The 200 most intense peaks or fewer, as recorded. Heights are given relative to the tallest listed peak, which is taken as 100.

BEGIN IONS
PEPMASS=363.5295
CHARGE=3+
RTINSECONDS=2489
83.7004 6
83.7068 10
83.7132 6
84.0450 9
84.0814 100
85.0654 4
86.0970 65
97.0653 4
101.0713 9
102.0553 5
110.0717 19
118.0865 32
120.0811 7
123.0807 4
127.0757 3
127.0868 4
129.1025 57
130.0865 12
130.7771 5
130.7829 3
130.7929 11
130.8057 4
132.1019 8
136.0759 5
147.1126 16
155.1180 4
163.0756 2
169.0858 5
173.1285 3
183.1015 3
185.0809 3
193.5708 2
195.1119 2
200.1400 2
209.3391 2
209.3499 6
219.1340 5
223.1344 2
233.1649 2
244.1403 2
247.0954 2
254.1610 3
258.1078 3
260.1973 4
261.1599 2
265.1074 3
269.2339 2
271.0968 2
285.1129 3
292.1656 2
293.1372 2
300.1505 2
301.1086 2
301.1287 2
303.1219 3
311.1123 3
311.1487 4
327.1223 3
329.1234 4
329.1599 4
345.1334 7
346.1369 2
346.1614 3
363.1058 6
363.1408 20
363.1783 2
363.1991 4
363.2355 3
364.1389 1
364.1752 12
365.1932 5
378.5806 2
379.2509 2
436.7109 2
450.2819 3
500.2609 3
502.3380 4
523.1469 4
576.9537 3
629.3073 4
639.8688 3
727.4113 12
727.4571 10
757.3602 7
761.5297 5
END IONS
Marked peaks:
118.0865: y1
219.1340: y2
200.1400: b2
500.2609: b4
629.3073: b5
757.3602: b6
436.7109: y7-NH3^2
84.0450: Imm-E-H2O
84.0814: Imm-K-NH3
86.0970: Imm-L/I
101.0713: Imm-Q
102.0553: Imm-E
110.0717: Imm-H
136.0759: Imm-Y
Best candidate: KAYHEQLTV
Confidence: 99%
Modifications: none; Calculated mass: 1087.5662 Da; Precursor error: +0.4 ppm; Bond coverage: 6 of 8; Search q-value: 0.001; Protein: Tubulin alpha-1C chain (TUBA1C, Q9BQE3); Residues whose order the peaks leave open: K1-A2, Y3-H4

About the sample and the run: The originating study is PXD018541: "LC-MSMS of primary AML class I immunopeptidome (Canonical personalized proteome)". The sample was prepared from Homo sapiens. Conditions of this sample: material: leukemic blasts; clinical group: acute myeloid leukemia; extract: MHC class I peptides. The peptides under study were measured in the absence of a protease digestion step. Spectra from Q Exactive HF.